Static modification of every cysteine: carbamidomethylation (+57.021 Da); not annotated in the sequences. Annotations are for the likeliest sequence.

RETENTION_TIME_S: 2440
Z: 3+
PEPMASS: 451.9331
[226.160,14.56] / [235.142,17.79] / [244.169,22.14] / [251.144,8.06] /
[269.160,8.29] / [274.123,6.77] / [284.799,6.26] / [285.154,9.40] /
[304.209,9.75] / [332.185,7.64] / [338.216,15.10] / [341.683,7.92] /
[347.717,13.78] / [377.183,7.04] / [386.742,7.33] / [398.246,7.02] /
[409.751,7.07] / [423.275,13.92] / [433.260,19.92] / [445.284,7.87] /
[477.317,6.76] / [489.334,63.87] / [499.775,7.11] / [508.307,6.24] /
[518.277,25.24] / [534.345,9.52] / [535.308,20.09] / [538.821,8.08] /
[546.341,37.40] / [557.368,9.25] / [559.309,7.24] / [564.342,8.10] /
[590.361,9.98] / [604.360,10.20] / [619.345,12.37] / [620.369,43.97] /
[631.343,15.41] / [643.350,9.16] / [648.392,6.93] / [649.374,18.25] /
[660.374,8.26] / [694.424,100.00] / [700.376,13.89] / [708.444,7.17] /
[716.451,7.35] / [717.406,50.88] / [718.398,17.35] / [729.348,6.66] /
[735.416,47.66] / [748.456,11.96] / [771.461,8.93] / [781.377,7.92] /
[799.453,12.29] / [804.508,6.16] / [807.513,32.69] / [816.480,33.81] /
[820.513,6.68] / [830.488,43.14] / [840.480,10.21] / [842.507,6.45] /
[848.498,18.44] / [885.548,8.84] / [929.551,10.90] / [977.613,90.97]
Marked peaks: 244.169 (y2), 557.368 (y5), 694.424 (y6), 347.717 (y6^2+), 807.513 (y7), 977.613 (y9), 377.183 (b3), 660.374 (b6), 643.350 (b6-17), 235.142 (a2), 477.317 (int(LLHL))
Sequence: YVNGLLHLSIPK
Probability correct: 99%
Alternative assignments: n/a
Molecular formula: C64H104N16O16 | Calculated monoisotopic mass: 1352.7816 Da | Cleavages seen: 5 of 11 | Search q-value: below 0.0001 | Source protein: Heat shock protein Hsp20 (SAMN05444388_11620, A0A1M5V7A3) | Residues: 124-135 | Observed mass: 1352.777 Da

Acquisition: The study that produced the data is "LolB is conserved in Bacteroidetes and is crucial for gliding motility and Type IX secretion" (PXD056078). The sample was prepared from Flavobacterium johnsoniae. Digestion was done with trypsin. Instrument = timsTOF Pro.